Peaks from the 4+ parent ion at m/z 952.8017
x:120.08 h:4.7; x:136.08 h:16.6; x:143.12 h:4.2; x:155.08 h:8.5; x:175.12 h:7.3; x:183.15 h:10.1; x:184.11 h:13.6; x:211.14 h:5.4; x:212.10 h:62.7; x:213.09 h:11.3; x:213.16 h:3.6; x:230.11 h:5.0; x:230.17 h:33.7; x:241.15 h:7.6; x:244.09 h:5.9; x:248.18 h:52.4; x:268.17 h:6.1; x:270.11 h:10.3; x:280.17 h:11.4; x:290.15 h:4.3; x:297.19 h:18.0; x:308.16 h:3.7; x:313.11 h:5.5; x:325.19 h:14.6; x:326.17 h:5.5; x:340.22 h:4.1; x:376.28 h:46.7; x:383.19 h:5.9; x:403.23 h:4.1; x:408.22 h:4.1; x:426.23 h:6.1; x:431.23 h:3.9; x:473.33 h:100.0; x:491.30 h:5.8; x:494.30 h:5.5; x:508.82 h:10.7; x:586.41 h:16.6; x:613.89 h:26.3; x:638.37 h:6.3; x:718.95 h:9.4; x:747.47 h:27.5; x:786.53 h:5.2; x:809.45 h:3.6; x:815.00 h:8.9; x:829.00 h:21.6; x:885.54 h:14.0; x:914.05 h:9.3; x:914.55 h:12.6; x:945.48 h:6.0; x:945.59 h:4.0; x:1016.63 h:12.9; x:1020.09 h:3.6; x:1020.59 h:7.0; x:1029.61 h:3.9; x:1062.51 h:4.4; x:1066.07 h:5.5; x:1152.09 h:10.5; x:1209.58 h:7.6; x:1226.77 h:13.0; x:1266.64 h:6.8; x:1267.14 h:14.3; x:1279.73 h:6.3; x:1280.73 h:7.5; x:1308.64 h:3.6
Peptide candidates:
- (tmt)-K(tmt)WTAAPLPLGYLGPDLADSAIAVNESIIPK(tmt) | 90%
PTMs: a TMT 6/10/11-plex tag on the N-terminus, a TMT 6/10/11-plex tag on K1 and a TMT 6/10/11-plex tag on K30
Calculated mass: 3807.1795 Da
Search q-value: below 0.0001
Measured neutral mass: 3807.178 Da
Peak annotations: [(473.33, "y2"), (376.28, "y1"), (230.17, "cleaved tag"), (747.47, "b10^2+"), (613.89, "b7^2+"), (829.00, "b11^2+"), (586.41, "y3"), (136.08, "imm(Y)"), (885.54, "b12^2+"), (1226.77, "b7"), (1016.63, "b5"), (914.55, "b13^2+ iso1"), (213.09, "internal-PD"), (508.82, "b5^2+"), (270.11, "internal-GPD"), (183.15, "internal-PL-CO"), (718.95, "b9^2+"), (914.05, "b13^2+"), (155.08, "internal-GP"), (1020.59, "b15^2+ iso1"), (268.17, "internal-PLG"), (244.09, "internal-NE"), (383.19, "internal-LGPD"), (326.17, "internal-PDL"), (211.14, "internal-PL"), (786.53, "y5"), (945.59, "b4"), (1029.61, "y7"), (431.23, "internal-PLGY"), (1020.09, "b15^2+")]

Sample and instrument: In terms of species, the sample is from Synechococcus elongatus PCC 7942 = FACHB-805. Proteomic analysis of a Synechococcus elongatus PCC 7942 strain engineered for inducible sucrose secretion, to see how sucrose export changes the proteome. Samples were TMT-labelled and pooled, so the single run holds several conditions mixed together. The enzyme used for digestion was trypsin. Source instrument: Q Exactive HF.